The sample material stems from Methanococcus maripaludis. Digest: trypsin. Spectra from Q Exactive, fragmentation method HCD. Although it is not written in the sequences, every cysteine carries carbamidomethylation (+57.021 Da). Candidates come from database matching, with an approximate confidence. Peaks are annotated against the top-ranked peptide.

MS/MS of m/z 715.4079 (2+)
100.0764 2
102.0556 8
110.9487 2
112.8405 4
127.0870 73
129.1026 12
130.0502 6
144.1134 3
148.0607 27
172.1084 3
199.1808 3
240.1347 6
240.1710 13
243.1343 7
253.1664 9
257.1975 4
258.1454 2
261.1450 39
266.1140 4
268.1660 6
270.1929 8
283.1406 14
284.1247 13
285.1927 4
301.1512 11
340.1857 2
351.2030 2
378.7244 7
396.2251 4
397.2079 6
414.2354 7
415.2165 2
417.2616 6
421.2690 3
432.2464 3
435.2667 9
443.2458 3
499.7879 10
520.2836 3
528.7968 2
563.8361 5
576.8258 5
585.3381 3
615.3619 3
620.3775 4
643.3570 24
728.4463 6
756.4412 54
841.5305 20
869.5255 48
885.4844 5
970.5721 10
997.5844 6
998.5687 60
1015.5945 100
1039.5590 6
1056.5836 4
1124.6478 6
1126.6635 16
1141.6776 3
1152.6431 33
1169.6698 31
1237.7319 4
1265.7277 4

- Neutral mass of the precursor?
  Computed: 1428.801 Da. Method: (m/z − 1.00728) × 2.

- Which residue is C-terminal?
  The residue is glutamate (E).

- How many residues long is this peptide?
  Peptide length = 11 residues.

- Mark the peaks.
  102.0556 (imm. E), 130.0502 (y1-H2O), 148.0607 (y1), 243.1343 (y2-H2O), 253.1664 (b2-NH3), 257.1975 (int K[Carbamyl]I-CO), 261.1450 (y2), 270.1929 (b2), 283.1406 (int EK[Carbamyl]-H2O), 285.1927 (int K[Carbamyl]I), 301.1512 (int EK[Carbamyl]), 340.1857 (int PEL), 378.7244 (b6 2+), 414.2354 (y3-H2O), 415.2165 (y3-NH3), 417.2616 (b3), 432.2464 (y3), 435.2667 (b7 2+), 499.7879 (b8 2+), 576.8258 (b9-NH3 2+), 585.3381 (b9 2+), 615.3619 (a5), 643.3570 (b5), 728.4463 (a6), 756.4412 (b6), 841.5305 (a7), 869.5255 (b7), 970.5721 (a8), 998.5687 (b8), 1141.6776 (a9), 1152.6431 (b9-NH3), 1169.6698 (b9), 1265.7277 (b10-NH3)

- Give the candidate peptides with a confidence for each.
  IRFPELIEK[Carbamyl]IE (90%)

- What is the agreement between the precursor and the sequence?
  Theoretical m/z = 715.4061, thus error = +2.5 ppm.